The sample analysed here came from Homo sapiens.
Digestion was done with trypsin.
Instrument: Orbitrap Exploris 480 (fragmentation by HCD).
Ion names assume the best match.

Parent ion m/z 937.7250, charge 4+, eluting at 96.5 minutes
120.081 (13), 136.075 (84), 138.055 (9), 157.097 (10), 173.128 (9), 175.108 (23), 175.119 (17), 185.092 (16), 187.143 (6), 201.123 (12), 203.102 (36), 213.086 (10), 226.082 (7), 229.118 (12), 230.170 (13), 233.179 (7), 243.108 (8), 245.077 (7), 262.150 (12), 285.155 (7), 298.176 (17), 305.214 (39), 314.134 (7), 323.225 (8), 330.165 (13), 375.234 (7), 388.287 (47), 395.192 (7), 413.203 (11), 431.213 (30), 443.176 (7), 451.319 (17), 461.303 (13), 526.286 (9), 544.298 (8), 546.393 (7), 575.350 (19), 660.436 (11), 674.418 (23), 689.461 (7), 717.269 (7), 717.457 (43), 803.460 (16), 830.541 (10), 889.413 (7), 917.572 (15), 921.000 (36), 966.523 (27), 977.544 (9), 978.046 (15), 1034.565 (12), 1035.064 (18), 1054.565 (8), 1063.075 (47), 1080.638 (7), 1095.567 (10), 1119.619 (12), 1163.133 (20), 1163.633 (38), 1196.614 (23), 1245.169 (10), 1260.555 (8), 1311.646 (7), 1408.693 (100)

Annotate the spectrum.
175.119 = y_1 | 262.150 = y_2 | 375.234 = y_3 | 575.350 = y_5 | 674.418 = y_6 | 803.460 = y_7 | 966.523 = y_8 | 1095.567 = y_9 | 1196.614 = y_10 | 1311.646 = y_11 | 1408.693 = y_12 | 921.000 = y_13++ | 977.544 = y_14++ | 1034.565 = y_15++ | 1063.075 = y_16++ | 1119.619 = y_17++ | 1163.133 = y_18++ | 203.102 = b_2 | 431.213 = b_4 | 544.298 = b_5 | 889.413 = b_8 | 1260.555 = b_11 | 1054.565 = y_16-NH3++ | 185.092 = b_2-H2O | 298.176 = b_3-H2O | 413.203 = b_4-H2O | 526.286 = b_5-H2O | 175.108 = a_2 | 173.128 = int. SI-CO | 201.123 = int. SI | 213.086 = int. PD | 229.118 = int. ID | 243.108 = int. NQ | 245.077 = int. ED | 285.155 = int. IGN | 314.134 = int. PDT | 330.165 = int. TID | 443.176 = int. PDTE | 546.393 = int. LK[TMTpro] | 660.436 = int. NLK[TMTpro] | 717.457 = int. GNLK[TMTpro] | 136.075 = imm Y | 305.214 = tag ion | 978.046 = y_14++ M+1 | 1035.064 = y_15++ M+1 | 1163.633 = y_18++ M+1

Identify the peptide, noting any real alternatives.
TTIDLTEDENQYSIGNLK[TMTpro]PDTEYEVSLISR (0.99)

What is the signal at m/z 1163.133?
The peak at m/z 1163.133 belongs to y_18++, i.e. the last 18 residues (SIGNLKPDTEYEVSLISR), charge 2+.

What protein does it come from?
Tenascin (TNC, P24821), residues 847 to 876.

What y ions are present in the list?
y1, y2, y3, y5, y6, y7, y8, y9, y10, y11, y12, y13, y14, y15, y16, y17 and y18.